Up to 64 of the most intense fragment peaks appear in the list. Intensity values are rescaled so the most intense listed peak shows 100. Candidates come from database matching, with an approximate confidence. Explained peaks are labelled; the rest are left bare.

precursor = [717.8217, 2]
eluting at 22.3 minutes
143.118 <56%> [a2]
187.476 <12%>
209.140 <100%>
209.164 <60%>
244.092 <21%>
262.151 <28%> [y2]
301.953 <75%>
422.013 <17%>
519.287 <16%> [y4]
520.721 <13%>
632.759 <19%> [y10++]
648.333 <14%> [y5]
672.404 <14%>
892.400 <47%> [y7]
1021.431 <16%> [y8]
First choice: GIDQEDEEKESR
P(correct): 0.99
Other possibilities: none close
Modified residues: none | Monoisotopic mass: 1433.6270 Da | Share of listed intensity explained: 39% | Bond coverage: 6 of 11 | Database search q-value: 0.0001 | Precursor neutral mass: 1433.629 Da

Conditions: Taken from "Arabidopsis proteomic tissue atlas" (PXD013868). The sample analysed here came from Arabidopsis thaliana. Protease for the digest: trypsin. Spectra were acquired by HCD fragmentation; the instrument was Q Exactive HF.